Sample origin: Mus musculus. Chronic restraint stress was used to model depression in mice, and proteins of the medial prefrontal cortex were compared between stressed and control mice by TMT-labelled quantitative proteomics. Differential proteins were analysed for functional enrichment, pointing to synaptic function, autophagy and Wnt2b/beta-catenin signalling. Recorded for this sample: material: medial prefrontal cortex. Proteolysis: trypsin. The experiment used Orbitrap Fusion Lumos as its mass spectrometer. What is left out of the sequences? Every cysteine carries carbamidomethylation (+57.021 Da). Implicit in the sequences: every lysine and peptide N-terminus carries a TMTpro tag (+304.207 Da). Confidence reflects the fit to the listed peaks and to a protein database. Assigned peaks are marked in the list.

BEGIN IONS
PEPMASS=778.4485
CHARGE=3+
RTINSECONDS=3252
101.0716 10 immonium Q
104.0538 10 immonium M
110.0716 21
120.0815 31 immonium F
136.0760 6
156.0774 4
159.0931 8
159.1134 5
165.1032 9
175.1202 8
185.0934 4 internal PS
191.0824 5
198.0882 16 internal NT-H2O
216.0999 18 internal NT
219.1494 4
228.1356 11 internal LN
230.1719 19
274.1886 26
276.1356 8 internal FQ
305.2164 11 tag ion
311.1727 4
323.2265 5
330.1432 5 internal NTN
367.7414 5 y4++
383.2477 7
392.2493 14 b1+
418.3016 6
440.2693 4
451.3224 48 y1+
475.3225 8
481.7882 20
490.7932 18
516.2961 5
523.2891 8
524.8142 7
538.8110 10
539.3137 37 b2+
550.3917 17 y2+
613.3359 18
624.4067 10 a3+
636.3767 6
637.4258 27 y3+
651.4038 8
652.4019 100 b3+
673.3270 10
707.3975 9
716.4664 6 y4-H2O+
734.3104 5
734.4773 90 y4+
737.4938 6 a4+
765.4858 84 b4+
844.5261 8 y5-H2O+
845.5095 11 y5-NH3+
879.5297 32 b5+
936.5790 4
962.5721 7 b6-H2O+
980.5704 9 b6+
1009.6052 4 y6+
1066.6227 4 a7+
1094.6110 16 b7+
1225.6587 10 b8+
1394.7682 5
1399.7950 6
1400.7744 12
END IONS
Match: SFLLNTNMVFQPSVK, probability 99%
PTMs: only the fixed ones
Elemental formula: C95[13C]14H175N21[15N]4O28S
Calculated mass: 2332.3110 Da
Precursor error: +5.4 ppm
Share of listed intensity explained: 69%
Protein: FHF complex subunit HOOK-interacting protein 1B (Fhip1b, Q3U2I3)
Location: 784-798
Species: Mus musculus
Observed mass: 2332.324 Da
Residues whose order the peaks leave open: F10-Q11